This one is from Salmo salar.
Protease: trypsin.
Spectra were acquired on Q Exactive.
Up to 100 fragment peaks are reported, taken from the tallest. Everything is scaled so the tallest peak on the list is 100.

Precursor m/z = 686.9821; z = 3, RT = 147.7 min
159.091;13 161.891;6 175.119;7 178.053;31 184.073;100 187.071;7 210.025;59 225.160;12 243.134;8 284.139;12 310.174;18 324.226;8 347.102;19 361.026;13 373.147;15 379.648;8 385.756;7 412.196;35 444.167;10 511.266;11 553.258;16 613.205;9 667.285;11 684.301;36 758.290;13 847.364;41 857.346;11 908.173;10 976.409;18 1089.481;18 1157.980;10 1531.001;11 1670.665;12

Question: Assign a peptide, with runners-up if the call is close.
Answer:
1. GEC[Carbamidomethyl]PWQVLLEYMNEYK [0.99]

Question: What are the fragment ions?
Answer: 159.091 [imm. W] | 187.071 [b2] | 310.174 [y2] | 347.102 [b3] | 412.196 [int PWQ] | 444.167 [int C[Carbamidomethyl]PW] | 511.266 [int PWQV] | 553.258 [y4] | 667.285 [y5-NH3] | 684.301 [y5] | 758.290 [b6] | 847.364 [y6] | 857.346 [b7] | 976.409 [y7] | 1089.481 [y8]

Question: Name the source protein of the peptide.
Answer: Coagulation factor VII (LOC106574661, A0A1S3MTM9), residues 211 to 226.

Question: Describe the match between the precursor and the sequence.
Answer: Calc. m/z 686.9815, error +0.9 ppm.

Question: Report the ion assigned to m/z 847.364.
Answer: That peak, m/z 847.364, is y6: the last 6 residues (YMNEYK), charge 1+.

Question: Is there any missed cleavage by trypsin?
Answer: Zero missed sites.